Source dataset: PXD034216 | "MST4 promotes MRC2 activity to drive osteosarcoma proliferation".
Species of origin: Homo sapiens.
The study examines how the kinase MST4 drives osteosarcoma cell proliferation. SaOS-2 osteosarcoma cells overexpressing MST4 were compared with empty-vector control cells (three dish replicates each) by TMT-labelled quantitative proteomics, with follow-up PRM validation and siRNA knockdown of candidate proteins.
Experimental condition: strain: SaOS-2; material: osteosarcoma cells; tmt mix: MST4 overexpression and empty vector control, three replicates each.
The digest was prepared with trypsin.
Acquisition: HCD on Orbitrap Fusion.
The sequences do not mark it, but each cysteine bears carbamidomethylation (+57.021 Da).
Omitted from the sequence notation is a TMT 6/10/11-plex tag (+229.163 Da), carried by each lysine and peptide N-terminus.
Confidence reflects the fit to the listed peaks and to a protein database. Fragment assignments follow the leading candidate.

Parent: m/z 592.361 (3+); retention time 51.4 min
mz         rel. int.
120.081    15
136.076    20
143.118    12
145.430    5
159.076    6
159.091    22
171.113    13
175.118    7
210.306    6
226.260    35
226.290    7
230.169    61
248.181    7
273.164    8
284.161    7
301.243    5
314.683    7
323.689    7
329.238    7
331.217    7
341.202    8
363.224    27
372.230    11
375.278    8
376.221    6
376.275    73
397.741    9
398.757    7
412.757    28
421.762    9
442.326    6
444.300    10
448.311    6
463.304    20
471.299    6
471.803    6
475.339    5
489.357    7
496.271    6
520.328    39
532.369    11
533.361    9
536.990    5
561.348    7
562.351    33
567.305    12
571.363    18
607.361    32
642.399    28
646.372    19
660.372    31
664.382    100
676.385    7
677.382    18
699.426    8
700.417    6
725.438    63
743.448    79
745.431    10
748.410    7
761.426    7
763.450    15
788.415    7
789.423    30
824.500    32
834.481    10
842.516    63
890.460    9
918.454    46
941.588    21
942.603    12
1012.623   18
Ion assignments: 376.275 (y1 +K), 463.304 (y2 +S), 520.328 (y3 +G), 607.361 (y4 +S), 664.382 (y5 +G), 763.450 (y6 +V), 834.481 (y7 +A), 329.238 (b1 +V), 442.326 (b2 +L), 571.363 (b3 +Q(deam)), 642.399 (b4 +A), 743.448 (b5 +T), 842.516 (b6 +V), 941.588 (b7 +V), 1012.623 (b8 +A), 646.372 (y5-H2O), 323.689 (y5-H2O 2+), 725.438 (b5-H2O), 824.500 (b6-H2O), 301.243 (a1), 143.118 (internal VA-CO), 171.113 (internal VA), 230.169 (cleaved tag)
Sequence: VLQ(deam)ATVVAVGSGSK, probability 0.99
Formula: C73[13C]8H141N17[15N]2O24
Monoisotopic mass: 1774.0606 Da
Protein's organism: Homo sapiens
Neutral mass: 1774.061 Da